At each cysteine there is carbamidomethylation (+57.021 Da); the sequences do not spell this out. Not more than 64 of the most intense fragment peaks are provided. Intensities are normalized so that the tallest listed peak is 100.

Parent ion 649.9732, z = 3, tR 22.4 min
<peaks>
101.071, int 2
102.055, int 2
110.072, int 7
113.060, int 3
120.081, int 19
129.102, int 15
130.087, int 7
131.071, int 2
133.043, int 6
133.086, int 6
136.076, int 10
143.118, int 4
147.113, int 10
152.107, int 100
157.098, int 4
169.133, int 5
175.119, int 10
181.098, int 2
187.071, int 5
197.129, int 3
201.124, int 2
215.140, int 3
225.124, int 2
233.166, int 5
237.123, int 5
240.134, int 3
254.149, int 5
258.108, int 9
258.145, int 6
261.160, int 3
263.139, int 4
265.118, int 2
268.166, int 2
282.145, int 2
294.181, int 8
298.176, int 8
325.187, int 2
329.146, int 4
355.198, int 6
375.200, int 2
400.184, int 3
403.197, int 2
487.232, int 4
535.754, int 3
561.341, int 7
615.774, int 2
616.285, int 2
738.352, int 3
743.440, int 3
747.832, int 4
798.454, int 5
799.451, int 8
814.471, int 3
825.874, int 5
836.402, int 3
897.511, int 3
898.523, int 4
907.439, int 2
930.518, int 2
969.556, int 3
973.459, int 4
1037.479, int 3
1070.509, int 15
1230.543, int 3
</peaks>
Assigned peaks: 110.072 imm H, 120.081 imm F, 129.102 y1-H2O, 130.087 y1-NH3, 133.043 imm C(cam), 136.076 imm Y, 147.113 y1, 240.134 int GVT-H2O, 258.145 int GVT, 268.166 int GPL, 294.181 y2, 298.176 b2, 355.198 b3, 487.232 y8++, 535.754 y9++, 561.341 y5, 615.774 y10++, 747.832 y12++, 825.874 y14++, 836.402 y7, 973.459 y8, 1070.509 y9, 1230.543 y10
Match: TK(cr)GVTYCPHCDGPLFK
Match confidence: almost certain, 99%
Error: -2.1 ppm
Explained intensity: 39%
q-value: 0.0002
Protein: Alkyl hydroperoxide reductase subunit F (ahpF, P35340)
Residues: 339-354
Species: Escherichia coli
Stretches of unproven order: T1-K2, T5-Y6, C10-D11, G12-L14

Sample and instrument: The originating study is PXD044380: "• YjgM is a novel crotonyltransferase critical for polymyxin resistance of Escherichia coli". Sample species: Escherichia coli. Whole-cell protein digested with trypsin; crotonyl-lysine peptides enriched with anti-crotonyl resin; nanoLC on a 15 cm C18 column with a 40 min gradient; NSI Q Exactive Plus MS/MS. Experimental condition: material: whole-cell protein; genotype: wild type; extract: crotonyl-lysine peptide enrichment. The peptides come from proteins digested with trypsin. Frag. method: HCD.